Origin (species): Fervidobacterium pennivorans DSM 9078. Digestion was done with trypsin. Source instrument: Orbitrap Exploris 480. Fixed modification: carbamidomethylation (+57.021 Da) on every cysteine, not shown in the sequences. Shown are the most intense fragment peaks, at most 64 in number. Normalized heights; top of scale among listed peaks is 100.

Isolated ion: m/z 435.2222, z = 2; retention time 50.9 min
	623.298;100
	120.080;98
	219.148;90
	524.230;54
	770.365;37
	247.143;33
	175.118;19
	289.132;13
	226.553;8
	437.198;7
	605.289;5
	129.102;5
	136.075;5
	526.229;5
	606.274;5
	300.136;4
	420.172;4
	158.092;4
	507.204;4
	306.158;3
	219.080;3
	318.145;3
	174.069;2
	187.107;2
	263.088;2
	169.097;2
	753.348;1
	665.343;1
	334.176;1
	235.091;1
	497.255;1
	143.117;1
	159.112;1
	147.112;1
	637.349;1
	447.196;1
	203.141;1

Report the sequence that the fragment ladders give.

At charge 2+, a precursor m/z of 435.2222 gives a neutral mass of 868.430 Da.

y ladder from the C-terminus, baseline water + proton = 19.018:
y1 175.118: +156.100 = R
y2 306.158: +131.040 = M
y3 437.198: +131.040 = M
y4 524.230: +87.032 = S
y5 623.298: +99.068 = V
y6 770.365: +147.067 = F
MH+ minus the last y ion: 99.07 = V

It matches VFVSMMR, which is 868.430 Da by calculation.

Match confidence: secure
Interpreted peaks: 120.080 [immonium F]; 158.092 [y1-NH3]; 159.112 [int. VS-CO]; 169.097 [int. VS-H2O]; 175.118 [y1]; 187.107 [int. VS]; 219.080 [int. SM]; 219.148 [a2]; 235.091 [int. MM-CO]; 247.143 [b2]; 263.088 [int. MM]; 289.132 [y2-NH3]; 300.136 [int. VSM-H2O]; 306.158 [y2]; 318.145 [int. VSM]; 334.176 [int. FVS]; 420.172 [y3-NH3]; 437.198 [y3]; 507.204 [y4-NH3]; 524.230 [y4]; 605.289 [y5-H2O]; 606.274 [y5-NH3]; 623.298 [y5]; 770.365 [y6]